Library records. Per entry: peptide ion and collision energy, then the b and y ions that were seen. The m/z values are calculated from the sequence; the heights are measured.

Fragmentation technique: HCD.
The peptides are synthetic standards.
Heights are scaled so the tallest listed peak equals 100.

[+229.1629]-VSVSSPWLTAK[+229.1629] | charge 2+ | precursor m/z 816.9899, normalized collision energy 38
416.271 : 100 b2+; 329.239 : 99 b1+
548.361 : 90 y3+; 376.276 : 88 y1+
944.577 : 79 y6+; 689.403 : 73 b5+
602.371 : 69 b4+; 447.313 : 66 y2+
515.339 : 57 b3+; 661.445 : 53 y4+
972.535 : 26 b7+; 1118.641 : 26 y8+
1304.741 : 22 y10+; 1031.609 : 18 y7+
1085.619 : 18 b8+; 847.524 : 10 y5+
1186.667 : 9 b9+; 1217.709 : 8 y9+
786.456 : 6 b6+; 1257.704 : 5 b10+
472.792 : 3 y6++

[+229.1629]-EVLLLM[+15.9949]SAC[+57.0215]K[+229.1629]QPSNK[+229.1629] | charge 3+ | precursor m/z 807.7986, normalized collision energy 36
674.403 : 100 y4+; 684.449 : 56 b4+
571.365 : 51 b3+; 359.213 : 47 b1+
458.281 : 42 b2+; 797.533 : 34 b5+
1102.638 : 26 b8+; 802.462 : 25 y5+
739.414 : 22 y9++; 376.276 : 20 y1+
695.897 : 18 y8++; 580.364 : 12 y6++
660.379 : 12 y7++; 874.496 : 12 b11++
490.319 : 10 y2+; 577.351 : 8 y3+
810.467 : 7 b10++; 869.473 : 6 y11++
1319.751 : 6 y7+; 926.015 : 5 y12++
982.557 : 5 y13++; 1477.820 : 5 y9+
812.931 : 4 y10++; 1032.092 : 4 y14++
1159.720 : 4 y6+; 944.569 : 3 b6+
1023.560 : 3 b14++; 1031.601 : 3 b7+
1390.788 : 3 y8+; 966.539 : 2 b13++
1262.669 : 2 b9+; 337.705 : 1 y4++

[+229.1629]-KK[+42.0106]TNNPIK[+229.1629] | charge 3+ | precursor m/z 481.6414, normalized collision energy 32
586.413 : 100 y3+; 376.276 : 83 y1+
293.710 : 41 y3++; 489.360 : 34 y2+
528.371 : 22 b2+; 429.256 : 16 b5++
743.461 : 13 b4+; 857.504 : 13 b5+
372.234 : 10 b4++; 629.418 : 9 b3+
700.456 : 9 y4+; 477.782 : 6 b6++
315.213 : 5 b3++; 264.689 : 3 b2++

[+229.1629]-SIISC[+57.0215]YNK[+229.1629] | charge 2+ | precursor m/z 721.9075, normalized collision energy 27
430.286 : 100 b2+; 543.370 : 92 b3+
900.445 : 81 y5+; 317.202 : 70 b1+
1013.529 : 46 y6+; 376.276 : 41 y1+
490.319 : 33 y2+; 653.382 : 30 y3+
630.402 : 26 b4+; 813.413 : 26 y4+
790.433 : 19 b5+; 1126.613 : 18 y7+
1067.539 : 9 b7+; 953.496 : 8 b6+

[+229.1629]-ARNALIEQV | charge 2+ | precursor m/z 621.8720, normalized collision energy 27
563.333 : 100 b8++; 499.303 : 49 b7++
868.557 : 16 b6+; 997.599 : 15 b7+
434.782 : 12 b6++; 246.145 : 11 y2+
375.187 : 7 y3+; 755.473 : 5 b5+
378.240 : 4 b5++; 488.271 : 2 y4+
601.356 : 2 y5+; 118.086 : 1 y1+

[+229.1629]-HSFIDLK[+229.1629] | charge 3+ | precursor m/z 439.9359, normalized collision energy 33
604.387 : 100 y3+; 376.276 : 81 y1+
489.360 : 64 y2+; 601.330 : 64 b3+
454.261 : 57 b2+; 415.224 : 31 b5++
367.229 : 24 b1+; 301.168 : 20 b3++
227.634 : 15 b2++; 717.471 : 14 y4+
829.441 : 11 b5+; 184.118 : 4 b1++
714.414 : 4 b4+; 357.710 : 3 b4++
245.184 : 2 y2++

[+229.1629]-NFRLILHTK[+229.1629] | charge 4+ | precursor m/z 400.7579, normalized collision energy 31
493.821 : 100 b6++; 477.323 : 71 y2+
437.279 : 47 b5++; 376.276 : 44 y1+
408.919 : 19 b8+++; 562.351 : 15 b7++
324.195 : 12 b3++; 380.737 : 11 b4++
344.213 : 8 b1+; 307.695 : 7 y3++
375.236 : 7 b7+++; 239.165 : 5 y2++
491.282 : 5 b2+; 873.551 : 5 b5+
614.382 : 4 y3+; 986.635 : 4 b6+
364.237 : 2 y4++; 420.779 : 2 y5++

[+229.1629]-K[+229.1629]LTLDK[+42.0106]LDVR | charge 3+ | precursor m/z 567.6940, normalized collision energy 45
274.187 : 100 y2+; 515.339 : 33 b5++
175.119 : 31 y1+; 401.284 : 10 b3++
672.404 : 10 y5+; 600.392 : 9 b6++
294.218 : 7 b1++; 350.760 : 5 b2++
587.428 : 4 b1+; 714.447 : 4 b8++
1029.671 : 4 b5+; 457.826 : 3 b4++
389.214 : 2 y3+; 502.298 : 2 y4+
700.512 : 2 b2+; 787.431 : 2 y6+
801.560 : 2 b3+; 1001.563 : 2 y8+
1114.647 : 2 y9+; 656.934 : 1 b7++
900.515 : 1 y7+

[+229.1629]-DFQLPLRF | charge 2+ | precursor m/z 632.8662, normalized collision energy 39
620.324 : 100 b3+; 733.408 : 71 b4+
345.197 : 45 b1+; 920.535 : 42 y7+
773.467 : 26 y6+; 492.266 : 25 b2+
532.324 : 21 y4+; 550.327 : 10 b7++
943.545 : 10 b6+; 322.187 : 8 y2+
645.408 : 7 y5+

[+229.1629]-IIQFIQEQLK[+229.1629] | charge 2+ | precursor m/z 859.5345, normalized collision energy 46
343.254 : 100 b1+; 584.397 : 71 b3+
456.338 : 55 b2+; 376.276 : 44 y1+
731.465 : 30 b4+; 489.360 : 14 y2+
844.549 : 10 b5+; 617.418 : 9 y3+
746.461 : 7 y4+; 874.520 : 7 y5+
972.608 : 4 b6+; 987.604 : 3 y6+
1101.651 : 3 b7+; 1134.672 : 2 y7+

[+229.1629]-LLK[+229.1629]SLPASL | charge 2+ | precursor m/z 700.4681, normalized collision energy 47
343.254 : 100 b1+; 450.818 : 66 b4++
456.338 : 43 b2+; 507.360 : 21 b5++
219.134 : 18 y2+; 813.596 : 10 b3+
132.102 : 9 y1+; 387.224 : 7 y4+
900.628 : 5 b4+; 290.171 : 3 y3+
555.886 : 2 b6++; 591.405 : 1 b7++
944.598 : 1 y7+; 1013.712 : 1 b5+

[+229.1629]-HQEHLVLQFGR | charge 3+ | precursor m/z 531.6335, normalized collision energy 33
381.198 : 100 b4++; 719.420 : 49 y6+
620.352 : 41 y5+; 437.740 : 36 b5++
624.330 : 34 b3+; 832.504 : 21 y7+
487.274 : 17 b6++; 507.267 : 14 y4+
761.389 : 11 b4+; 495.288 : 10 b2+
379.209 : 8 y3+; 312.669 : 6 b3++
485.285 : 6 y8++; 175.119 : 4 y1+
543.817 : 4 b7++; 248.147 : 3 b2++
607.846 : 3 b8++; 232.140 : 2 y2+
969.563 : 2 y8+; 874.473 : 1 b5+

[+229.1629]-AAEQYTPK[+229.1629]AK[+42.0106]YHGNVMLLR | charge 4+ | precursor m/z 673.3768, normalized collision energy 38
629.346 : 100 b4+; 802.460 : 98 y7+
175.119 : 54 y1+; 674.387 : 54 b8++
794.959 : 53 b10++; 899.522 : 52 y13++
501.287 : 48 b3+; 792.409 : 38 b5+
630.349 : 35 b12+++; 470.263 : 33 y8++
687.370 : 31 b14+++; 939.519 : 31 y8+
876.490 : 28 b11++; 709.906 : 26 b9++
745.439 : 22 y6+; 532.328 : 21 y4+
720.393 : 21 b15+++; 372.244 : 19 b2+
893.457 : 19 b6+; 1102.583 : 17 y9+
631.396 : 16 y5+; 301.207 : 14 b1+
600.017 : 13 y13+++; 649.356 : 13 b13+++
401.287 : 10 y3+; 950.045 : 9 y14++
672.366 : 8 y11++; 764.073 : 8 b16+++
288.203 : 7 y2+; 1031.577 : 7 y15++
1343.725 : 6 y11+; 636.848 : 5 y10++
850.995 : 5 y12++; 633.699 : 4 y14+++
839.463 : 4 b18+++; 551.795 : 3 y9++
1272.688 : 3 y10+

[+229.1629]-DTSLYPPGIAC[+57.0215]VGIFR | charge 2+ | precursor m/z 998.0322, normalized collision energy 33
809.424 : 100 b5+; 1186.640 : 78 y11+
646.361 : 70 b4+; 533.277 : 30 b3+
345.197 : 22 b1+; 446.245 : 14 b2+
1089.587 : 14 y10+; 1349.703 : 14 y12+
175.119 : 11 y1+; 593.824 : 11 y11++
492.293 : 5 y4+; 822.429 : 5 y7+
906.477 : 5 b6+; 992.535 : 5 y9+
1462.787 : 3 y13+; 1650.867 : 3 y15+